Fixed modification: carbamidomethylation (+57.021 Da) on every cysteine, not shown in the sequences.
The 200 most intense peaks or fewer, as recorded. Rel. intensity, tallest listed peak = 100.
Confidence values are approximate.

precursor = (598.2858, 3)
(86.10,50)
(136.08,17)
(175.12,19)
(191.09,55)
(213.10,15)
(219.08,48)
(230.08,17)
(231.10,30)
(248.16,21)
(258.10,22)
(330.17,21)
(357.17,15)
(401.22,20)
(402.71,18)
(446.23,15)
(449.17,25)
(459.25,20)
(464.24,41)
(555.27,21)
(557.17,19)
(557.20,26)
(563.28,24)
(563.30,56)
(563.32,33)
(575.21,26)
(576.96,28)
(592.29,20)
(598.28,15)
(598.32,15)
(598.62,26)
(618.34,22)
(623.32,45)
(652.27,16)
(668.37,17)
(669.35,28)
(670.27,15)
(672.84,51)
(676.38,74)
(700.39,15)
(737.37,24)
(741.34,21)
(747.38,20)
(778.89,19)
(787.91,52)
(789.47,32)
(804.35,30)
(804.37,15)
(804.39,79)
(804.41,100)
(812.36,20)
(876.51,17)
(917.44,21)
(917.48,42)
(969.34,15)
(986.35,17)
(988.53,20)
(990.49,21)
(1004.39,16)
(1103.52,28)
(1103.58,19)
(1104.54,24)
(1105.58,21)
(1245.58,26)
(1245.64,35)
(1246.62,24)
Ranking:
1) EDNDTINDSLIVSETK, probability 90%
PTMs: none
Formula: C73H121N19O33
Monoisotopic mass: 1791.8374 Da
Precursor mass error: -1.0 ppm
Explained intensity: 26%
Bond coverage: 9 of 15
From protein: Telomere-associated protein RIF1 (RIF1, Q5UIP0)
Protein's organism: Homo sapiens
Precursor neutral mass: 1791.836 Da
Order not shown by the fragments: D2-T5, N7-D8, S13-E14, T15-K16
Identified fragments: y2 = 248.16, y4 = 464.24, y5 = 563.30, y6 = 676.38, y7 = 789.47, y8 = 876.51, y10 = 1105.58, y15+++ = 555.27, b5 = 575.21, b9 = 1004.39, y4-H2O = 446.23, b5-H2O = 557.20, b6-H2O = 670.27, b9-H2O = 986.35, precursor-H2O+++ = 592.29, imm(L/I) = 86.10

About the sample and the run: The sample material stems from Homo sapiens. Sample conditions: material: induced pluripotent stem cells; strain: 32R1-P32. Cleavage enzyme: trypsin. Measurements were performed with TripleTOF 5600 as the instrument.